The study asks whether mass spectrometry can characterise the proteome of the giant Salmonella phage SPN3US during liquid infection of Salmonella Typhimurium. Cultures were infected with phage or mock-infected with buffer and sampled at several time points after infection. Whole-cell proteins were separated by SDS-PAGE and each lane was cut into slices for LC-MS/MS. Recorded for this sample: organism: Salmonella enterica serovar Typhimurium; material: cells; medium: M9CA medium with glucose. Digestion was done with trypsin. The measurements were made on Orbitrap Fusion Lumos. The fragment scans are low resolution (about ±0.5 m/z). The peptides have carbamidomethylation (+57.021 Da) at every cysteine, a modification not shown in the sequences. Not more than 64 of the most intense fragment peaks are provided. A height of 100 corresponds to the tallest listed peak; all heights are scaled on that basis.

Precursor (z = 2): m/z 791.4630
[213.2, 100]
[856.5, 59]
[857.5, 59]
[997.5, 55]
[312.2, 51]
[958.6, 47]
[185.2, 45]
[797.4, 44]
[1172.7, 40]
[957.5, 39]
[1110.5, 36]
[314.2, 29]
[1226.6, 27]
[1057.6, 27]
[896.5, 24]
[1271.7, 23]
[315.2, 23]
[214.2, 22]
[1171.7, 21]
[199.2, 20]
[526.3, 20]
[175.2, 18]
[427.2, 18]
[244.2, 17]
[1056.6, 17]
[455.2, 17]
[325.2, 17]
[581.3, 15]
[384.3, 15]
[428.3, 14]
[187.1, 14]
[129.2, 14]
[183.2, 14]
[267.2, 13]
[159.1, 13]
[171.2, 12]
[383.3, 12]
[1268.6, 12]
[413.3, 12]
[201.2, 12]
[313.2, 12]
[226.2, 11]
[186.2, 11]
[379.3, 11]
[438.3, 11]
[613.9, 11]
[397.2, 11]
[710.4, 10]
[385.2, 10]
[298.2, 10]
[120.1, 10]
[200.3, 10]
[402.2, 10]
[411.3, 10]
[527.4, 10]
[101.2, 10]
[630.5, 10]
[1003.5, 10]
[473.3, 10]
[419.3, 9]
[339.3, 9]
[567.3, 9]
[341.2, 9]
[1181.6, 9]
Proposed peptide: VLVVDVTPETQLIR (0.99)
Mods: none | Backbone bonds with an ion: 9 of 13 | Residues whose order the peaks leave open: V1-L2, P8-E9, T10-Q11
Peak identities: 175.2 -> y1, 185.2 -> a2, 213.2 -> b2, 312.2 -> b3, 383.3 -> a4 or y3-H2O, 384.3 -> y3-NH3, 411.3 -> b4, 526.3 -> b5, 630.5 -> y5, 856.5 -> y7, 957.5 -> y8, 1056.6 -> y9, 1171.7 -> y10, 1181.6 -> b11